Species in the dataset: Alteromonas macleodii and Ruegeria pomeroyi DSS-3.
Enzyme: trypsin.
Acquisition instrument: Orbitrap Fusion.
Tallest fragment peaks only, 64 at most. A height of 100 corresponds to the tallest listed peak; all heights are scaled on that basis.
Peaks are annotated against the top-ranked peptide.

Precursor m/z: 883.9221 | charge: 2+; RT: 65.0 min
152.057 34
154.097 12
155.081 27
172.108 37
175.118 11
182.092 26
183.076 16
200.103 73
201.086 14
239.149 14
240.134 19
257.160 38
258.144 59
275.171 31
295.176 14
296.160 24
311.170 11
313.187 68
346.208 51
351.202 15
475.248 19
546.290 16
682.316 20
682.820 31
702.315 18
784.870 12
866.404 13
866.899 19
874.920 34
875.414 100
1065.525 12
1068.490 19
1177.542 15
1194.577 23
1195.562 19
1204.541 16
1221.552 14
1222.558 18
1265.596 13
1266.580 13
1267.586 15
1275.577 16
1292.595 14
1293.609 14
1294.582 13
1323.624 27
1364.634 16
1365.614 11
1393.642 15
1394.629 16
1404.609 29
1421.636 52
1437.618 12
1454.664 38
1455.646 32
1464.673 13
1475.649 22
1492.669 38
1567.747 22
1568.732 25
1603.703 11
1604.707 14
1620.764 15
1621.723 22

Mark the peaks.
- 875.414: precursor-NH3^2+
- 200.103: b2
- 313.187: b3
- 258.144: y2-NH3
- 1421.636: b12
- 346.208: y3
- 1492.669: b13
- 1454.664: y12
- 257.160: y2-H2O
- 172.108: a2
- 874.920: precursor-H2O^2+
- 275.171: y2
- 1404.609: b12-NH3
- 1323.624: y11
- 182.092: b2-H2O
- 296.160: b3-NH3
- 1194.577: y10
- 1567.747: y13
- 1475.649: b13-NH3
- 1621.723: y14-NH3
- 475.248: y4
- 702.315: b6
- 1222.558: b10 isotope
- 183.076: b2-NH3
- 546.290: y5
- 1204.541: b10-NH3
- 1275.577: b11-NH3
- 1393.642: a12
- 1620.764: b14
- 1177.542: y10-NH3
- 201.086: int AE
- 295.176: b3-H2O
- 1293.609: b11 isotope
- 1604.707: b14-NH3 isotope
- 1292.595: b11
- 1221.552: b10
- 1464.673: a13
- 1437.618: y12-NH3
- 1065.525: y9
- 1603.703: b14-NH3

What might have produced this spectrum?
QALMEEERAYAEAQK [99%]

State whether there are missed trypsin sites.
1; cleavage was missed after R8.